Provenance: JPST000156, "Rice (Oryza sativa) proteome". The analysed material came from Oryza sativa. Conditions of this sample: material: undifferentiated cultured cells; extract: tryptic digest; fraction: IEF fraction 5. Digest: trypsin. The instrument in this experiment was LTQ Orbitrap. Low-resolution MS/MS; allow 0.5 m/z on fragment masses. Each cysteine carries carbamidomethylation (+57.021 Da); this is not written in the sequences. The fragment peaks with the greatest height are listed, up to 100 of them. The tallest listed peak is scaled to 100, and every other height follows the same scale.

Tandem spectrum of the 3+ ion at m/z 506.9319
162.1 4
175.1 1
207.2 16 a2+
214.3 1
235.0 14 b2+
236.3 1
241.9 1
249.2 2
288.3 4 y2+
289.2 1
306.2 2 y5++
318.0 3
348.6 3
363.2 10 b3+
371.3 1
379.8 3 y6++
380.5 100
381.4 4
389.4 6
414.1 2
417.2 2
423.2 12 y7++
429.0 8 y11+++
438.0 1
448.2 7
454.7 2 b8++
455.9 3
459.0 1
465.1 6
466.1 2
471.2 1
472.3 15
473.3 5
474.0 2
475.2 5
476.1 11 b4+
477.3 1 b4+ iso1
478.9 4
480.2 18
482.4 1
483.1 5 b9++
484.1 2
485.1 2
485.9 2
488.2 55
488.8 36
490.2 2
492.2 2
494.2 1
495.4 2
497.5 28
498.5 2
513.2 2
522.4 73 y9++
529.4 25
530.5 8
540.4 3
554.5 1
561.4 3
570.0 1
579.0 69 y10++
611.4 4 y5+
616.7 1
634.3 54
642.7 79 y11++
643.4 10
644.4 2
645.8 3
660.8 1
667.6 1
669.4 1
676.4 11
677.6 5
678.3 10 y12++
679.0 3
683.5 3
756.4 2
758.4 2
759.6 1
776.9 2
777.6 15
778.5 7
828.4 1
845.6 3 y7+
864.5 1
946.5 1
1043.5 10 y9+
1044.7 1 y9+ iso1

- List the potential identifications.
  * YAQIPTSFGHELR (prob. 99%)

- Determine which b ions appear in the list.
  b2, b3, b4, b8 and b9.

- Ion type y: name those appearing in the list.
  y2, y5, y6, y7, y9, y10, y11 and y12.

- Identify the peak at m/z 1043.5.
  The annotation at m/z 1043.5 is y9+, which stands for the last 9 residues (PTSFGHELR), charge 1+.